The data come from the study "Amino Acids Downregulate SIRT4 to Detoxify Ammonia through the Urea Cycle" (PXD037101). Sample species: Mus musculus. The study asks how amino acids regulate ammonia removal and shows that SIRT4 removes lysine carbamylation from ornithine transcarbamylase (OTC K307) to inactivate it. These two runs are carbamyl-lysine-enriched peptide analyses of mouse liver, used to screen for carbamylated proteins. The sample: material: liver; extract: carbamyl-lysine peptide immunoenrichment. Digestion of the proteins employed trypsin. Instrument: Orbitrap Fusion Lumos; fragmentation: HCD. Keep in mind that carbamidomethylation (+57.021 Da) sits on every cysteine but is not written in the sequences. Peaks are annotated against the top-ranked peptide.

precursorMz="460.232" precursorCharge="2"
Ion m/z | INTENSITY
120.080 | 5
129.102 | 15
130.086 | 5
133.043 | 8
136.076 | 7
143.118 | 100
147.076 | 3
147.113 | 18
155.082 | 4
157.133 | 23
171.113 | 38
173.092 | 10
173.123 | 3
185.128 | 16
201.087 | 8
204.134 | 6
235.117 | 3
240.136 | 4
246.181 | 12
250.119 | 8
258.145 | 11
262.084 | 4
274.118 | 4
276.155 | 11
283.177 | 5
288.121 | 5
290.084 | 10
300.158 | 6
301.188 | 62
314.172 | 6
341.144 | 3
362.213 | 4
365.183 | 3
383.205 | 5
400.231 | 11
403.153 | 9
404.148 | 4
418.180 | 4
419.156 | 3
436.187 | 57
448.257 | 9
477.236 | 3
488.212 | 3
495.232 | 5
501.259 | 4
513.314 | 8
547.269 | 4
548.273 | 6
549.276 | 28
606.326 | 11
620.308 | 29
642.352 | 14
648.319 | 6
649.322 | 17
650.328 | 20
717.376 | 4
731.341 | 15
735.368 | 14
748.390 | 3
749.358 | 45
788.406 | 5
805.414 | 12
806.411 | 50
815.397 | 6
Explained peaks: 129.102 (y1-18) | 130.086 (y1-17) | 133.043 (imm C(cam)) | 143.118 (a2) | 147.113 (y1) | 157.133 (AI-28 internal) | 171.113 (b2) | 173.092 (EA-28 internal) | 185.128 (AI internal) | 201.087 (EA internal) | 258.145 (y2-18) | 276.155 (y2) | 300.158 (b3) | 314.172 (LEA internal) | 418.180 (y3-18) | 419.156 (y3-17) | 436.187 (y3) | 549.276 (y4) | 620.308 (y5) | 731.341 (y6-18) | 749.358 (y6)
Best match: GLEAICEK 99%
Modified residues: only the fixed ones
Chemical formula: C38H66N10O14S
Matched intensity: 54%
Bond coverage: 6 of 7
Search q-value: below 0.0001
Protein match: Delta(24)-sterol reductase (Dhcr24, Q8VCH6)
Position in protein: 247-254
Organism: Mus musculus
Measured neutral mass: 918.449 Da